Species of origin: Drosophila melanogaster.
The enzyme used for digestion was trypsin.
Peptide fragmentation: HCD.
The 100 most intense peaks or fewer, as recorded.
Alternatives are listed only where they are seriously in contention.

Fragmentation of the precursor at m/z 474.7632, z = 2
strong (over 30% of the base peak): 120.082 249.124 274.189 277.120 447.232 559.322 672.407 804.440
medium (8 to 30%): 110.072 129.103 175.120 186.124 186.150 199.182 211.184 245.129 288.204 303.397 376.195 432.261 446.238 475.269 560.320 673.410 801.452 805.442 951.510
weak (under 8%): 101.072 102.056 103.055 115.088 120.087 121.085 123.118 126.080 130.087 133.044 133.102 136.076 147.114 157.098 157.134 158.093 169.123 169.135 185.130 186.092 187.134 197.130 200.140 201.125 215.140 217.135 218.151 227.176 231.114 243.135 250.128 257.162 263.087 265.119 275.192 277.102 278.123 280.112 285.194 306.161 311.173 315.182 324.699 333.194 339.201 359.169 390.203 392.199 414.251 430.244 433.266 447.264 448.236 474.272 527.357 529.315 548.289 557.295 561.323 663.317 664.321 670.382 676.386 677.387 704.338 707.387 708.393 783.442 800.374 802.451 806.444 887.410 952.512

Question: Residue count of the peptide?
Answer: Peptide length = 8 residues.

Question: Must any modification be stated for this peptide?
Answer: No, none to report.

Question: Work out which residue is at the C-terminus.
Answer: Arginine, R.

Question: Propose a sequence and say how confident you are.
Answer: FEIIGDVR
Chance of being right: 99%
Alternatives: nothing close

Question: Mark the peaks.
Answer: 175.12 = y1 | 274.19 = y2 | 446.24 = y4 | 559.32 = y5 | 672.41 = y6 | 801.45 = y7 | 277.12 = b2 | 390.20 = b3 | 158.09 = y1-NH3 | 257.16 = y2-NH3 | 783.44 = y7-H2O | 249.12 = a2 | 199.18 = int II-CO | 215.14 = int EI-CO | 227.18 = int II | 243.14 = int EI | 102.06 = imm E | 120.08 = imm F | 121.09 = imm F iso1 | 250.13 = a2 iso1 | 275.19 = y2 iso1 | 278.12 = b2 iso1 | 673.41 = y6 iso1 | 802.45 = y7 iso1